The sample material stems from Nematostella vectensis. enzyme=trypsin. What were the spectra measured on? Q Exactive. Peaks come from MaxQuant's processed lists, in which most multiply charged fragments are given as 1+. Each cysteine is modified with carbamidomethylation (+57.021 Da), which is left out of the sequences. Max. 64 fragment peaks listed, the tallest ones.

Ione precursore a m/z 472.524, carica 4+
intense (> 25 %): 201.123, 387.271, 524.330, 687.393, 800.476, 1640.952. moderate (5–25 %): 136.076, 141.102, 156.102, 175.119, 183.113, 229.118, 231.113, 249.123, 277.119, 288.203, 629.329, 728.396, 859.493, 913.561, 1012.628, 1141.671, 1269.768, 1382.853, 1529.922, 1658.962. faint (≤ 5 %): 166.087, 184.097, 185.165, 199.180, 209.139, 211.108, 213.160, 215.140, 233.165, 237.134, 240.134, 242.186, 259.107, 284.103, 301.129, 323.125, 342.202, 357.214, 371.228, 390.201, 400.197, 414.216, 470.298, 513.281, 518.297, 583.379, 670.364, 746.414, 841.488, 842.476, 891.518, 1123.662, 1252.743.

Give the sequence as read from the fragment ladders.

The precursor at m/z 472.524, charge 4+, has a neutral mass of 1886.067 Da.

Reading the y ions from the C-terminus, with water plus a proton (19.018) as the start:
y1 175.119: +156.101 = R
y2 288.203: +113.084 = L/I
y3 387.271: +99.068 = V
y4 524.330: +137.059 = H
y5 687.393: +163.063 = Y
y6 800.476: +113.083 = L/I
y7 913.561: +113.085 = L/I
y8 1012.628: +99.067 = V
y9 1141.671: +129.043 = E
y10 1269.768: +128.097 = K
y11 1382.853: +113.085 = L/I
y12 1529.922: +147.069 = F
y13 1658.962: +129.040 = E
How far from the last y ion to MH+? 228.11 = possibly D + L/I, or E + V, or M + P

b ladder (N-terminus first), start = proton (1.007):
b2 229.118: +228.111 = possibly D + L/I, or E + V, or M + P
b 746.414: +517.296 = a gap of unknown composition

Combined: [228.111 Da]EFLKEVLLYHVLR. These steps give only the mass of each gap. Any L could be I.

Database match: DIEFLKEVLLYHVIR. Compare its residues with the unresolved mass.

Gap 228.111 -> DI (228.111)
The peptide's calculated mass is 1886.067 Da.

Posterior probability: 0.99
Marked peaks:
- Imm-Y, 136.076
- y1, 175.119
- int(VL-CO), 185.165
- a2, 201.123
- int(HV-CO), 209.139
- b2-H2O, 211.108
- int(VL), 213.160
- b2, 229.118
- int(HV), 237.134
- int(LK), 242.186
- int(EF-CO), 249.123
- int(EF-H2O), 259.107
- int(EF), 277.119
- y2, 288.203
- int(YH), 301.129
- int(EVL), 342.202
- int(KEV), 357.214
- int(LKE), 371.228
- y3, 387.271
- int(IEF), 390.201
- int(YHV), 400.197
- int(LYH), 414.216
- int(LKEV), 470.298
- int(LYHV), 513.281
- int(EFLK), 518.297
- y4, 524.330
- y5-NH3, 670.364
- y5, 687.393
- b6-H2O, 728.396
- b6, 746.414
- y6, 800.476
- y7, 913.561
- y8, 1012.628
- y9-H2O, 1123.662
- y9, 1141.671
- y10-NH3, 1252.743
- y10, 1269.768
- y11, 1382.853
- y12, 1529.922
- y13-H2O, 1640.952
- y13, 1658.962